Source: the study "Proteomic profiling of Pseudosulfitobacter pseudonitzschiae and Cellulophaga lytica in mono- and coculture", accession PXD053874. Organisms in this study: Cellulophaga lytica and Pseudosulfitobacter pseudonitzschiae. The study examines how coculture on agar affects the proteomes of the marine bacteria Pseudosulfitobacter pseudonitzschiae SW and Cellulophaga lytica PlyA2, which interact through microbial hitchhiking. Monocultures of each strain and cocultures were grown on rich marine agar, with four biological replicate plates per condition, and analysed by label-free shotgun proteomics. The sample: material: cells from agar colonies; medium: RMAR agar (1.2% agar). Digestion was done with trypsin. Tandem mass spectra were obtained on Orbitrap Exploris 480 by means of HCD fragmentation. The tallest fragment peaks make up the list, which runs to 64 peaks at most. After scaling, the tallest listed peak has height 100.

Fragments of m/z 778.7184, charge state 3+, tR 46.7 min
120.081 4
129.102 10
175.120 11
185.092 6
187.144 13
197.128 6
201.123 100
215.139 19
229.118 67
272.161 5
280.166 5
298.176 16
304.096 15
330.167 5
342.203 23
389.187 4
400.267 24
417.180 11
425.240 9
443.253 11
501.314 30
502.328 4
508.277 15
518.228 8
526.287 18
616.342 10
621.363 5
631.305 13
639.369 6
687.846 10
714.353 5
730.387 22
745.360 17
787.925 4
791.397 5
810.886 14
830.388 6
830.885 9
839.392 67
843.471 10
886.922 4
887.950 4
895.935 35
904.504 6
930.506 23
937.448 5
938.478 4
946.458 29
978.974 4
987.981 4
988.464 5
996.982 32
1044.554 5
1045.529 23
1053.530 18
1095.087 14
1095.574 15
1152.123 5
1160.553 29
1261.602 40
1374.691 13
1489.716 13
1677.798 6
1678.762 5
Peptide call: DILTTLGMDLTDDSLNDTPKR
Conf.: strong, 90%
PTMs: none
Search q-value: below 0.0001
Protein match: GTP cyclohydrolase 1 (folE, F0RGD1)
Measured neutral mass: 2333.133 Da
Ion assignments:
175.120: y1
187.144: internal-LT-CO
197.128: internal-LT-H2O
201.123: a2
215.139: internal-LT
229.118: b2
272.161: internal-TLG
304.096: internal-GMD
330.167: internal-DLT
342.203: b3
400.267: y3
417.180: internal-LGMD
425.240: b4-H2O
443.253: b4
501.314: y4
526.287: b5-H2O
616.342: y5
631.305: y11++
639.369: b6-H2O
687.846: y12++
730.387: y6
745.360: y13++
810.886: y14++
830.388: y15-H2O++
830.885: y15-NH3++
839.392: y15++
843.471: y7
886.922: y16-H2O++
895.935: y16++
930.506: y8
937.448: y17-H2O++
946.458: y17++
987.981: y18-H2O++
988.464: y18-NH3++
996.982: y18++
1045.529: y9
1053.530: y19++
1160.553: y10
1261.602: y11
1374.691: y12
1489.716: y13